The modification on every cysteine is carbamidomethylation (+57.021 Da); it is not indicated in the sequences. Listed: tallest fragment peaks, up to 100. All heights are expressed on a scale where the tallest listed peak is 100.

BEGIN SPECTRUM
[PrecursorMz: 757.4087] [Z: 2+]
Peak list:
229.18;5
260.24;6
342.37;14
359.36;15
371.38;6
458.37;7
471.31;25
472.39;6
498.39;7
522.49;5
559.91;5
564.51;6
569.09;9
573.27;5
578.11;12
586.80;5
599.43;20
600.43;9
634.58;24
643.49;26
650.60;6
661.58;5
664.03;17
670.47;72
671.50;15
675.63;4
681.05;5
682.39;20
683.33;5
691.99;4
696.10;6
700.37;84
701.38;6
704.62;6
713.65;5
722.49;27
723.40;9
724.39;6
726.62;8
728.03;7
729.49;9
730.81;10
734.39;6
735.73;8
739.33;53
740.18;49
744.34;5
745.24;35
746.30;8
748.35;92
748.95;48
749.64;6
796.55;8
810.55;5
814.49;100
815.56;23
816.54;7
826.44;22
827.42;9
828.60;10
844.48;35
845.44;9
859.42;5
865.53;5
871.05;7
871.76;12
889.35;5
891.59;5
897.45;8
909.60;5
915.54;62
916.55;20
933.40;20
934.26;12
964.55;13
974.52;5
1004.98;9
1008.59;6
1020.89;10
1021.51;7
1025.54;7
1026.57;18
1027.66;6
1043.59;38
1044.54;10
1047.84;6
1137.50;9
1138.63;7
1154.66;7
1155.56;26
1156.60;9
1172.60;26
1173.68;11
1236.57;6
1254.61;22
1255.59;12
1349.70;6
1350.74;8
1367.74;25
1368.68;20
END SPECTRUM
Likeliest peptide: DLLEQTGSPDVVIK, 0.99
Mods: none; Calculated monoisotopic mass: 1512.8035 Da; Mass error: -0.5 ppm; Intensity explained: 65%; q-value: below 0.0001; Order not shown by the fragments: D1-L2, G7-S8
Assignments:
229.18 → b2
260.24 → y2
342.37 → b3
359.36 → y3
458.37 → y4
471.31 → b4
472.39 → b4 isotope
522.49 → y10^2
573.27 → y5
586.80 → y11^2
599.43 → b5
600.43 → b5 isotope
643.49 → y12^2
670.47 → y6
671.50 → y6 isotope
682.39 → b6-H2O
700.37 → b6
701.38 → b6 isotope
739.33 → b7-H2O
748.35 → precursor-H2O^2
814.49 → y8
815.56 → y8 isotope
826.44 → b8-H2O
844.48 → b8
845.44 → b8 isotope
915.54 → y9
916.55 → y9 isotope
1025.54 → y10-H2O
1026.57 → y10-NH3
1027.66 → y10-NH3 isotope
1043.59 → y10
1044.54 → y10 isotope
1137.50 → b11-H2O
1154.66 → y11-H2O
1155.56 → b11
1156.60 → b11 isotope
1172.60 → y11
1173.68 → y11 isotope
1236.57 → b12-H2O
1254.61 → b12
1255.59 → b12 isotope
1349.70 → b13-H2O
1350.74 → b13-NH3
1367.74 → b13
1368.68 → b13 isotope

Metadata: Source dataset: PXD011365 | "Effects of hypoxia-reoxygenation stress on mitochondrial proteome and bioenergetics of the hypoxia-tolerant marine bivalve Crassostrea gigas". The analysed material came from Magallana gigas. Recorded for this sample: material: gill mitochondria; extract: phosphoprotein-enriched mitochondrial proteins. Protease: trypsin. Expect fragment mass errors of up to 0.5 m/z.